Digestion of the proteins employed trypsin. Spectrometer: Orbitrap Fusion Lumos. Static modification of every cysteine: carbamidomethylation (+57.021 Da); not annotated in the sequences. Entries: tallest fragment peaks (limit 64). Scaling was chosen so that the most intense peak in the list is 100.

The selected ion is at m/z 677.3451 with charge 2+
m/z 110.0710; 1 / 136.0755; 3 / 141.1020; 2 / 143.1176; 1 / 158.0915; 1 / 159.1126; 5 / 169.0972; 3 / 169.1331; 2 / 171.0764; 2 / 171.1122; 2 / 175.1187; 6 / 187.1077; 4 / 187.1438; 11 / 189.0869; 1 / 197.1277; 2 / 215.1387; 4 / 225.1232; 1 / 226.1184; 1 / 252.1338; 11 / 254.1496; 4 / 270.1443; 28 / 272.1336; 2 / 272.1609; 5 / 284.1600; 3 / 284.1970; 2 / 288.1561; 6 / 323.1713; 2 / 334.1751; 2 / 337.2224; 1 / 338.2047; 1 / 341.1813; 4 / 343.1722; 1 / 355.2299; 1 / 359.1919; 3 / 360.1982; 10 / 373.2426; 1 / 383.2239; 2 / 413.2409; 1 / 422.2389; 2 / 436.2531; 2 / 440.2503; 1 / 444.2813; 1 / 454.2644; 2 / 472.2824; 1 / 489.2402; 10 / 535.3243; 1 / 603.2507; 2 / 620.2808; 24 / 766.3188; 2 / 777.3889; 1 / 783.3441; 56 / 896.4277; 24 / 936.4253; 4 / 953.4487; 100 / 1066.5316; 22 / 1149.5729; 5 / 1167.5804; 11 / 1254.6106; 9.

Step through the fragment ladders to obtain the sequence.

From precursor m/z 677.3451 and charge 2+, the neutral mass comes to 1352.676 Da.

y ladder from the C-terminus, baseline water + proton = 19.018:
y1 175.1187: +156.1009 = R
y3 360.1982: +185.0795 = maybe A + N, or G + Q; order not shown
y4 489.2402: +129.0420 = E
y5 620.2808: +131.0406 = M
y6 783.3441: +163.0633 = Y
y7 896.4277: +113.0836 = L/I
y8 953.4487: +57.0210 = G
y9 1066.5316: +113.0829 = L/I
y10 1167.5804: +101.0488 = T
y11 1254.6106: +87.0302 = S
Last y -> MH+ (whole peptide): 99.07 = V

b ions: N-terminus first, starting mass one proton (1.007):
b2 187.1077: +186.1004 = maybe S + V; order not shown
b3 288.1561: +101.0484 = T

That gives VSTLGLYME(185.0795 Da)R; these steps do not settle the rest. I and L are not distinguished.

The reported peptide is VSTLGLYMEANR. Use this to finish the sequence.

The gap of 185.0795 is AN, calculated 185.080.
Its calculated mass is 1352.676 Da, and the precursor gives 1352.676.

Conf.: secure
Assignments: 175.1187 [y(1)] | 360.1982 [y(3)] | 489.2402 [y(4)] | 620.2808 [y(5)] | 783.3441 [y(6)] | 896.4277 [y(7)] | 953.4487 [y(8)] | 1066.5316 [y(9)] | 1167.5804 [y(10)] | 1254.6106 [y(11)] | 187.1077 [b(2)] | 288.1561 [b(3)] | 158.0915 [y(1)-NH3] | 272.1336 [y(2)-NH3] | 343.1722 [y(3)-NH3] | 603.2507 [y(5)-NH3] | 766.3188 [y(6)-NH3] | 936.4253 [y(8)-NH3] | 1149.5729 [y(10)-H2O] | 169.0972 [b(2)-H2O] | 270.1443 [b(3)-H2O] | 383.2239 [b(4)-H2O] | 440.2503 [b(5)-H2O] | 159.1126 [a(2)] | 143.1176 [LG-CO internal] | 171.0764 [ST-H2O internal] | 171.1122 [LG internal] | 187.1438 [TL-CO internal] | 189.0869 [ST internal] | 197.1277 [TL-H2O internal] | 215.1387 [TL internal] | 254.1496 [TLG-H2O internal] | 272.1609 [TLG internal] | 284.1970 [LGL internal] | 334.1751 [GLY internal] | 359.1919 [STLG internal] | 136.0755 [immonium Y]